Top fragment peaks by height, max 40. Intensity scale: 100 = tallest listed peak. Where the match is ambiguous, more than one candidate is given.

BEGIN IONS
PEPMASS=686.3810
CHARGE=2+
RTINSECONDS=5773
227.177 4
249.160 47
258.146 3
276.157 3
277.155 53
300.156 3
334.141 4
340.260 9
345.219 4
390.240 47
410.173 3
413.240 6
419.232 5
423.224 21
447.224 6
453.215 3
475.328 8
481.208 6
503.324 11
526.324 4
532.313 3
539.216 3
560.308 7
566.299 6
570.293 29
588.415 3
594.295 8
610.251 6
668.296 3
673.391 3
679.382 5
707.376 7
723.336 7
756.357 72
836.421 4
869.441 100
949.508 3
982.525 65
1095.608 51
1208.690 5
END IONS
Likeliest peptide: YLLLLADFFEK
Estimated confidence: 0.99
PTMs: none; Calculated monoisotopic mass: 1370.7486 Da; Matched intensity: 88%; Bond coverage: 8 of 10; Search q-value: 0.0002; Neutral mass: 1370.747 Da; Stretches of unproven order: A6-D7, E10-K11
Ions assigned:
- y2, 276.157
- y3, 423.224
- y4, 570.293
- y6, 756.357
- y7, 869.441
- y8, 982.525
- y9, 1095.608
- y10, 1208.690
- b2, 277.155
- b3, 390.240
- b4, 503.324
- y2-H2O, 258.146
- y5-NH3, 668.296
- a2, 249.160
- a4, 475.328
- internal LL, 227.177
- internal LAD, 300.156
- internal ADF, 334.141
- internal LLL, 340.260
- internal DFF, 410.173
- internal LLAD, 413.240
- internal LADF, 447.224
- internal ADFF, 481.208
- internal DFFE, 539.216

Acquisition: In terms of species, the sample is from Adineta vaga. Recorded for this sample: material: whole animal soluble protein extract. enzyme=trypsin. The instrument used was timsTOF Pro.